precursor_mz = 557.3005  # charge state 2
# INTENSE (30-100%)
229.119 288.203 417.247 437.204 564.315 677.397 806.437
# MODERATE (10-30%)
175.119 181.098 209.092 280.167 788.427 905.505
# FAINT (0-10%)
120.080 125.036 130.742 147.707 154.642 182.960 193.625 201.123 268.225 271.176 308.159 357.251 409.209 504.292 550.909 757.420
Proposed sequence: (-17.03)-QPVELFELR [confident, 99%]
PTMs: cyclisation to pyroglutamate on the N-terminus
Molecular formula: C52H80N12O15
Calculated monoisotopic mass: 1112.5866 Da
Precursor mass error: -0.1 ppm
Intensity explained: 92%
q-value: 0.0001
Measured neutral mass: 1112.586 Da
Order taken from the database: Q1-P2
Ion assignments: y1 = 175.119 | y2 = 288.203 | y3 = 417.247 | y4 = 564.315 | y5 = 677.397 | y6 = 806.437 | y7 = 905.505 | b2 = 209.092 | b3 = 308.159 | b4 = 437.204 | y2-NH3 = 271.176 | y6-H2O = 788.427 | a2 = 181.098 | a3 = 280.167 | a4 = 409.209 | int VE-CO = 201.123 | int VE = 229.119 | imm. F = 120.080

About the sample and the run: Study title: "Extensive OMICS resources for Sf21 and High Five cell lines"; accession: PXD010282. Species in the dataset: Spodoptera frugiperda and Trichoplusia ni. Sample details: strain: High Five; material: cells; extract: tryptic peptides, high pH reversed-phase prefractionated; method: MaxQuant Andromeda peak list, HCD FTMS. The digest was prepared with trypsin. Fragment peaks have been charge-reduced to 1+ wherever their charge could be determined.